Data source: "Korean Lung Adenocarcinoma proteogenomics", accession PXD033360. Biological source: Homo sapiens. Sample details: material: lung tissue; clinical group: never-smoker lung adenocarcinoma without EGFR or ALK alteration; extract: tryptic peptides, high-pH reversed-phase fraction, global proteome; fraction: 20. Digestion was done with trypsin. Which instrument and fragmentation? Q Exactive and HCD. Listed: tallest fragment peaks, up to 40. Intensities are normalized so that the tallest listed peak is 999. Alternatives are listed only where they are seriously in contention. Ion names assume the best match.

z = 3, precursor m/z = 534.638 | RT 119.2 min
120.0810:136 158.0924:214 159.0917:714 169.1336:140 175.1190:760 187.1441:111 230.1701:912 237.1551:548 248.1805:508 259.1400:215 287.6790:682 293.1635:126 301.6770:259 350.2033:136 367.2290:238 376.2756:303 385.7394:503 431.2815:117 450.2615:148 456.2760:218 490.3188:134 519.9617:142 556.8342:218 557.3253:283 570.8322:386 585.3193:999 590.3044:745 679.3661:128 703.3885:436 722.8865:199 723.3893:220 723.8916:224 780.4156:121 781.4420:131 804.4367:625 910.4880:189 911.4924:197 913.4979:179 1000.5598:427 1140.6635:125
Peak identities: 175.1190 is y1 +R, 590.3044 is y5, 703.3885 is y6 +L, 804.4367 is y7 +T, 1000.5598 is y9 +PV, 237.1551 is b2²⁺ +[TMT6plex]-SR, 301.6770 is b3²⁺ +E, 350.2033 is b4²⁺ +P, 450.2615 is b6²⁺ +VT, 1140.6635 is b9 +LGA, 570.8322 is b9²⁺, 158.0924 is y1-NH3, 259.1400 is y2-NH3, 456.2760 is b2-NH3, 585.3193 is b3-NH3, 293.1635 is b3-NH3²⁺, 781.4420 is b5-NH3, 159.0917 is imm W, 230.1701 is tag ion
Call: [TMT6plex]-SREPVTLGAWTR (secure, 99%)
Modified residues: a TMT 6/10/11-plex tag on the N-terminus
Chemical formula: C68[13C]4H117N20[15N]O20
Explained intensity: 62%
Protein: Agrin (AGRN, O00468)
Taxon: Homo sapiens
Residues whose order the peaks leave open: S1-R2, G8-A9, W10-T11